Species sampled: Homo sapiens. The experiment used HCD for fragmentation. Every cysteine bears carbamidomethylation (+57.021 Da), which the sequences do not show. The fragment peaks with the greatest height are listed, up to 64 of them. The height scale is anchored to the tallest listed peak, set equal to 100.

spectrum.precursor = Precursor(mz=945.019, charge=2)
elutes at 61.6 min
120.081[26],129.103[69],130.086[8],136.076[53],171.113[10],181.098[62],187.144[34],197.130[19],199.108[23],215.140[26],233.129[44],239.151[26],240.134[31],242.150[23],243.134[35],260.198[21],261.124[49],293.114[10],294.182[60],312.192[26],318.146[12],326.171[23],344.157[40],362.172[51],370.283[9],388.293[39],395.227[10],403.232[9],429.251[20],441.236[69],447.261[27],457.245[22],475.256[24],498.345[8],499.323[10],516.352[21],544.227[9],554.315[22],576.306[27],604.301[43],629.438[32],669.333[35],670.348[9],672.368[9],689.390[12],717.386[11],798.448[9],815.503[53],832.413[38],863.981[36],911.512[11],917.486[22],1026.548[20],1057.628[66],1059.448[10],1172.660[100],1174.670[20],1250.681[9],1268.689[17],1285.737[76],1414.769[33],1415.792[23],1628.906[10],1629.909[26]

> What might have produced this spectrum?
YPTLEIDIEGELQKLK, probability 0.99

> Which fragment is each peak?
260.198 [y2 +LK], 388.293 [y3 +K], 516.352 [y4 +Q], 629.438 [y5 +L], 815.503 [y7 +GE], 1057.628 [y9 +IE], 1172.660 [y10 +D], 1285.737 [y11 +I], 1414.769 [y12 +E], 1628.906 [y14 +TL], 261.124 [b2 +YP], 362.172 [b3 +T], 475.256 [b4 +L], 604.301 [b5 +E], 717.386 [b6 +I], 832.413 [b7 +D], 129.103 [y1-H2O], 130.086 [y1-NH3], 370.283 [y3-H2O], 498.345 [y4-H2O], 499.323 [y4-NH3], 344.157 [b3-H2O], 457.245 [b4-H2O], 233.129 [a2], 447.261 [a4], 576.306 [a5], 689.390 [a6], 171.113 [int PT-CO], 181.098 [int PT-H2O], 187.144 [int TL-CO], 197.130 [int TL-H2O], 199.108 [int PT], 215.140 [int TL], 242.150 [int LQ], 243.134 [int LE], 294.182 [int PTL-H2O], 312.192 [int PTL], 441.236 [int PTLE], 136.076 [immonium Y]

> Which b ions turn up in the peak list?
b2, b3, b4, b5, b6 and b7.

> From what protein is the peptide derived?
Adenylosuccinate synthetase isozyme 2 (ADSS2, P30520), residues 206 to 221.